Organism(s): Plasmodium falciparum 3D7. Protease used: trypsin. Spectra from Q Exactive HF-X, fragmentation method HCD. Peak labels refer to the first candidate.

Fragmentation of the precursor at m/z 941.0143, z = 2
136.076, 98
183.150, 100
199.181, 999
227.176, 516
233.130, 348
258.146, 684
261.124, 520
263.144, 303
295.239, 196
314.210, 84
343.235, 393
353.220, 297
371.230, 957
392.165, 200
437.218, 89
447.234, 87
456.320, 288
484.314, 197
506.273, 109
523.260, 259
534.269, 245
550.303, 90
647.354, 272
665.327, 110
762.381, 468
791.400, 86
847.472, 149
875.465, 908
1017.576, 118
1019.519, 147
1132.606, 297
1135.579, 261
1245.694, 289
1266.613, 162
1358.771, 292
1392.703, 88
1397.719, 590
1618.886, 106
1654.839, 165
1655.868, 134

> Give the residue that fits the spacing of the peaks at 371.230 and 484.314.
The spacing of 113.084 matches leucine or isoleucine (L/I), whose residue mass is 113.084.

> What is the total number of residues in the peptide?
17 residues in total.

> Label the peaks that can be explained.
y2: 263.144
y4: 523.260
y12: 1397.719
b2: 227.176
b3: 314.210
b4: 371.230
b5: 484.314
b10: 1017.576
b12: 1245.694
b13: 1358.771
b15: 1618.886
b16++: 875.465
b4-H2O: 353.220
a2: 199.181
a4: 343.235
a5: 456.320
PY-CO internal: 233.130
ISG internal: 258.146
PY internal: 261.124
PYM internal: 392.165
IDAH internal: 437.218
PIDAH internal: 534.269
PIDAHI internal: 647.354
imm(Y): 136.076

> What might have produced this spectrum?
IISGLPIDAHIDLPYMI, almost certain

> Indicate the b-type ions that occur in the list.
b2, b3, b4, b5, b10, b12, b13, b15 and b16.

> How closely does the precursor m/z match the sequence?
The error is +1.2 ppm, given a calculated m/z of 941.0132.

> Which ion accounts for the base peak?
Ion: a2. m/z: 199.181. Corresponds to the first 2 residues (II), charge 1+, minus CO.

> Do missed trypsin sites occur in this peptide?
No missed sites.